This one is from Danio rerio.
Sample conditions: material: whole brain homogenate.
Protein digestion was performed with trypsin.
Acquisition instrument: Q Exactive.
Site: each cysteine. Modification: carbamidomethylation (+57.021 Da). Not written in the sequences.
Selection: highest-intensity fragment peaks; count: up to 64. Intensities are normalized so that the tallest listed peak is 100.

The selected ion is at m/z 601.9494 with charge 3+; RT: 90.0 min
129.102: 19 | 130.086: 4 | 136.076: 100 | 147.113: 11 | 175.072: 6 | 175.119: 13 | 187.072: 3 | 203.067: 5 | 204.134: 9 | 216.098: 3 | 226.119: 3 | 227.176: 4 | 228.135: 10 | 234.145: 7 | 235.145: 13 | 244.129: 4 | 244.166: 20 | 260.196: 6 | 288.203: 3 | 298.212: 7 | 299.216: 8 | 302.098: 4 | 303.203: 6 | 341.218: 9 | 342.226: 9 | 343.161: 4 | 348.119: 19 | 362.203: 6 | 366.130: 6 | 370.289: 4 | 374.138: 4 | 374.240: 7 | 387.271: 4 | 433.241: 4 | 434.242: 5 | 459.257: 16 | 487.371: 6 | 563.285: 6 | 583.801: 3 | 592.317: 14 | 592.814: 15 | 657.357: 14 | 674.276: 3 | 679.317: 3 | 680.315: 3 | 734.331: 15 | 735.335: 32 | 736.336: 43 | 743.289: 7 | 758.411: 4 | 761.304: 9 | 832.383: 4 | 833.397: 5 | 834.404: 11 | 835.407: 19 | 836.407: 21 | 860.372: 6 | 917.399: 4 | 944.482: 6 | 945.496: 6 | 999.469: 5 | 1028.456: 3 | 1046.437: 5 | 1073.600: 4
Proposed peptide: TDRGDESVGETPTPGASK
Match confidence: 0.99
Other contenders: none found
Modifications: none
Molecular formula: C72H118N22O32
Error: -1.0 ppm
Matched intensity: 20%
Residues the ladder does not order: T1-E6, P12-T13, G15-A16
Peak annotations:
147.113	y1
234.145	y2
362.203	y4
459.257	y5
657.357	y7
758.411	y8
944.482	y10
674.276	b6
761.304	b7
860.372	b8
917.399	b9
1046.437	b10
129.102	y1-H2O
130.086	y1-NH3
679.317	y14-NH3++
743.289	b7-H2O
832.383	a8